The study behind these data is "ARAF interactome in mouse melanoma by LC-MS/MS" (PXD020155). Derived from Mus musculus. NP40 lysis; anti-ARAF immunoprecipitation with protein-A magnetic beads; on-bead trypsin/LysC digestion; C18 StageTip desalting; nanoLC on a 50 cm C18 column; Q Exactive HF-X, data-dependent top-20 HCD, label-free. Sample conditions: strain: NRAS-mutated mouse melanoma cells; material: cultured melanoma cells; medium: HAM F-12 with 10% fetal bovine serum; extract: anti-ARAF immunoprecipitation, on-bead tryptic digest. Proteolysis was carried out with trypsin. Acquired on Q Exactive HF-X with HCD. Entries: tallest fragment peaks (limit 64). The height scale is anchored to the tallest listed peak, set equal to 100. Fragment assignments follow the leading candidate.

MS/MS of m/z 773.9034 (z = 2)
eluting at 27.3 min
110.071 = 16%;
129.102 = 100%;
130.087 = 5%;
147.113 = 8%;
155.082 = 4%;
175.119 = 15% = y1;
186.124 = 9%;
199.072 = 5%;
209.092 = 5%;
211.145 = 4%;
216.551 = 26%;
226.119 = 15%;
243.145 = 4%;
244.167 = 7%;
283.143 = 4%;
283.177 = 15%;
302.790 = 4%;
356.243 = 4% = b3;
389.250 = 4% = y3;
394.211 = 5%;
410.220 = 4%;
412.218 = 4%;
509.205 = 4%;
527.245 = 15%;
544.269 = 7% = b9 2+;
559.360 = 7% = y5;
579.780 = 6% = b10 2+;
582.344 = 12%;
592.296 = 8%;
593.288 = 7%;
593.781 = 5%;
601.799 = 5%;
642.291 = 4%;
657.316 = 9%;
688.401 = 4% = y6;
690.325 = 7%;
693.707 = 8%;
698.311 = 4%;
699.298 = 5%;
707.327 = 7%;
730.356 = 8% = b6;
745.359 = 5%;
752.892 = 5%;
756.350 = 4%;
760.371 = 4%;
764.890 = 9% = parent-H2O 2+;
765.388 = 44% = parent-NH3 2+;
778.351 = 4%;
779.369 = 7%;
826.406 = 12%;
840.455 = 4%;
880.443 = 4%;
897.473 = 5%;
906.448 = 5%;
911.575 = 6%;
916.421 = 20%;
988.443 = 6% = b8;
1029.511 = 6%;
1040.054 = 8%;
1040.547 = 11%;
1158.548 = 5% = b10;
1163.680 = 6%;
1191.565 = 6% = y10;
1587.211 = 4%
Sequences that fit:
1. KARNMEEEVAITR | 0.99
Modifications: none | Elemental formula: C63H111N21O22S | Precursor error: -0.7 ppm | Backbone bonds with an ion: 7 of 12 | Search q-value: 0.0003 | Organism: Mus musculus | Measured neutral mass: 1545.792 Da